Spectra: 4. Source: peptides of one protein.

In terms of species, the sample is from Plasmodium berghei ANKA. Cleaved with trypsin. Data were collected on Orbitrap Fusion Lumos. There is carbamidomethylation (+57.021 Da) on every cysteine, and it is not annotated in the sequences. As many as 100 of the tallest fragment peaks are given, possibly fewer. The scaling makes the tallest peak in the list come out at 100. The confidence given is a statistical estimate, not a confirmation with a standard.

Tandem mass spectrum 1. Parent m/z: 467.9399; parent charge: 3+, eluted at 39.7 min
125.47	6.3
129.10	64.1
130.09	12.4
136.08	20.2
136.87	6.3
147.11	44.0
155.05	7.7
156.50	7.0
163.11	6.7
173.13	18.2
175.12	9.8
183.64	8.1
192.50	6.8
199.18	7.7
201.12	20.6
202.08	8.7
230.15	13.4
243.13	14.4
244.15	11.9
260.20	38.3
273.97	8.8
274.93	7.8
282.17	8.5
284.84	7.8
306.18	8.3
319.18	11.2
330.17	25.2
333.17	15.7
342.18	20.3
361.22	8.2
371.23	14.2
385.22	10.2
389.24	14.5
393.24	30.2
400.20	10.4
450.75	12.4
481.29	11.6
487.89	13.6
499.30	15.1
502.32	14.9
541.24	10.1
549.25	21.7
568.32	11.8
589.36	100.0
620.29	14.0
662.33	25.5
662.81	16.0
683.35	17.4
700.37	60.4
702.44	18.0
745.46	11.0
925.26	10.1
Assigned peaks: 147.11 (y(1) +K), 260.20 (y(2) +L), 389.24 (y(3) +E), 502.32 (y(4) +L), 589.36 (y(5) +S), 702.44 (y(6) +I), 499.30 (b(4)), 700.37 (b(6) +SN), 450.75 (b(8)^2 +IS), 129.10 (y(1)-H2O), 130.09 (y(1)-NH3), 371.23 (y(3)-H2O), 183.64 (b(3)-H2O^2), 481.29 (b(4)-H2O), 568.32 (b(5)-H2O), 683.35 (b(6)-NH3), 342.18 (b(6)-NH3^2), 173.13 (internal IS-CO), 201.12 (internal IS), 202.08 (internal SN), 243.13 (internal LE), 330.17 (internal SLE)
Interpretation: RKVDSNISLELK (very high, 99%)

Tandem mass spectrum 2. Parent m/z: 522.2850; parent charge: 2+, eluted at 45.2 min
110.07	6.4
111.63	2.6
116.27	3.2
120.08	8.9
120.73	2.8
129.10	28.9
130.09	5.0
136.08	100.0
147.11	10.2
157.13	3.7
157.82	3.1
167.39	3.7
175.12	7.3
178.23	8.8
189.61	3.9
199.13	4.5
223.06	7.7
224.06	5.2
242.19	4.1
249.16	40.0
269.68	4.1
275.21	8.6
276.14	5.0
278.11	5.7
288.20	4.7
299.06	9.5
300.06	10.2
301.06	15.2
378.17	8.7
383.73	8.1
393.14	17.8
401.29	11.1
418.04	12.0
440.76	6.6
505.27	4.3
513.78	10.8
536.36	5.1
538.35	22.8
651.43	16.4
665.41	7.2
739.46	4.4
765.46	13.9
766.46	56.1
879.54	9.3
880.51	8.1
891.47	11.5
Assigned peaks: 175.12 (y(1) +R), 288.20 (y(2) +L), 401.29 (y(3) +L), 538.35 (y(4) +H), 269.68 (y(4)^2), 651.43 (y(5) +L), 766.46 (y(6) +D), 383.73 (y(6)^2), 880.51 (y(7) +N), 440.76 (y(7)^2), 278.11 (b(2) +YN), 393.14 (b(3) +D), 513.78 (precursor-NH3^2), 110.07 (H immonium), 136.08 (Y immonium)
Interpretation: YNDLHLLR (very high, 99%)

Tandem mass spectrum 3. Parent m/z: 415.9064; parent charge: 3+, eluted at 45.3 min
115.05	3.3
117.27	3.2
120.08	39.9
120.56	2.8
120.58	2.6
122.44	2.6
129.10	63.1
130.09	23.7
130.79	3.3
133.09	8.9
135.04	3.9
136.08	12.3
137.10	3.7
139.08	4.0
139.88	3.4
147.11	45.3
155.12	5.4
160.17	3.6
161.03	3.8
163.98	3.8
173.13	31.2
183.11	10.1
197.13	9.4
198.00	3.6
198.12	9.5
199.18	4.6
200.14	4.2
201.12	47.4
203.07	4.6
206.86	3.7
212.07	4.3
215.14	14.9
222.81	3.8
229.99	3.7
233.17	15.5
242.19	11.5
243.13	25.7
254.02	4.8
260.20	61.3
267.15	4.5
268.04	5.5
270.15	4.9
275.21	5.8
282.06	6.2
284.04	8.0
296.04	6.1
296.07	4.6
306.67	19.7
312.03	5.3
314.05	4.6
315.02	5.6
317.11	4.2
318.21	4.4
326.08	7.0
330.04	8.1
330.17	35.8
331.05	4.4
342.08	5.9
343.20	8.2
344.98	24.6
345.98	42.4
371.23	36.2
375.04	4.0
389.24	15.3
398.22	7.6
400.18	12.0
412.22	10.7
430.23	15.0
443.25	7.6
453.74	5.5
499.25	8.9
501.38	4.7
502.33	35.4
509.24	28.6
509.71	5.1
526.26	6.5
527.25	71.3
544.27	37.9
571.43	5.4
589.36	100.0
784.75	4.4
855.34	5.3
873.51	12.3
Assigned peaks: 147.11 (y(1) +K), 260.20 (y(2) +L), 389.24 (y(3) +E), 502.33 (y(4) +L), 589.36 (y(5) +S), 343.20 (b(3) +KVD), 430.23 (b(4) +S), 544.27 (b(5) +N), 129.10 (y(1)-H2O), 130.09 (y(1)-NH3), 242.19 (y(2)-H2O), 371.23 (y(3)-H2O), 412.22 (b(4)-H2O), 526.26 (b(5)-H2O), 527.25 (b(5)-NH3), 173.13 (internal IS-CO), 183.11 (internal IS-H2O), 201.12 (internal IS), 203.07 (internal DS), 215.14 (internal LE-CO), 243.13 (internal LE), 317.11 (internal DSN), 330.17 (internal SLE), 443.25 (internal ISLE)
Interpretation: KVDSNISLELK (very high, 99%)

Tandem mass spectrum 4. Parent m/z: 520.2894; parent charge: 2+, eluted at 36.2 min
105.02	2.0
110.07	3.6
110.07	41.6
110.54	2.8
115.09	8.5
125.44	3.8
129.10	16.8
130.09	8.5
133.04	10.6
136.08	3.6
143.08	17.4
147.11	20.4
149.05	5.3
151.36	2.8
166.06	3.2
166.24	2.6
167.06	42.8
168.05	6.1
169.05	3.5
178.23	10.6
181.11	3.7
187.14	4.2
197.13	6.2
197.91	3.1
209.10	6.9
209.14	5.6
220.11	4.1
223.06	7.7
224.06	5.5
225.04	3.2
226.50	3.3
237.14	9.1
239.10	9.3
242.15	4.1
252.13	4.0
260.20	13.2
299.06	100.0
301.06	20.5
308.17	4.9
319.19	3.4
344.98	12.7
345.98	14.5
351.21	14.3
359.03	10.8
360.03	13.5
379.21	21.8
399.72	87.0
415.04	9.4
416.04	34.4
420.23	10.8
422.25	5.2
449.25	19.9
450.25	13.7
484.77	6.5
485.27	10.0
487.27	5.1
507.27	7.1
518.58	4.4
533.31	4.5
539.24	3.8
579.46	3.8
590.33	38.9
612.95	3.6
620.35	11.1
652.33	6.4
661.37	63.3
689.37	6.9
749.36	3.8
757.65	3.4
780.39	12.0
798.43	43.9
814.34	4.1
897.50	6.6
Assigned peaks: 147.11 (y(1) +K), 260.20 (y(2) +L), 420.23 (y(3) +C), 533.31 (y(4) +I), 590.33 (y(5) +G), 661.37 (y(6) +A), 798.43 (y(7) +H), 399.72 (y(7)^2), 897.50 (y(8) +V), 449.25 (y(8)^2), 484.77 (y(9)^2 +A), 143.08 (b(2) +AA), 242.15 (b(3) +V), 379.21 (b(4) +H), 450.25 (b(5) +A), 507.27 (b(6) +G), 620.35 (b(7) +I), 780.39 (b(8) +C), 129.10 (y(1)-H2O), 130.09 (y(1)-NH3), 115.09 (a(2)), 351.21 (a(4)), 422.25 (a(5)), 181.11 (internal HA-CO), 209.10 (internal HA), 209.14 (internal VH-CO), 237.14 (internal VH), 308.17 (internal AVH), 110.07 (H immonium), 133.04 (C(cam) immonium)
Interpretation: AAVHAGICLK (very high, 99%)

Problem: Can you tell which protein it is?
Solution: LCCL domain-containing protein, putative (PBANKA_0204500, A0A509AF04).

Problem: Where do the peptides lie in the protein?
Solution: YNDLHLLR (445-452), AAVHAGICLK (768-777), RKVDSNISLELK (892-903), KVDSNISLELK (893-903).

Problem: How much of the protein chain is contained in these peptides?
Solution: 30/1049 residues (3%).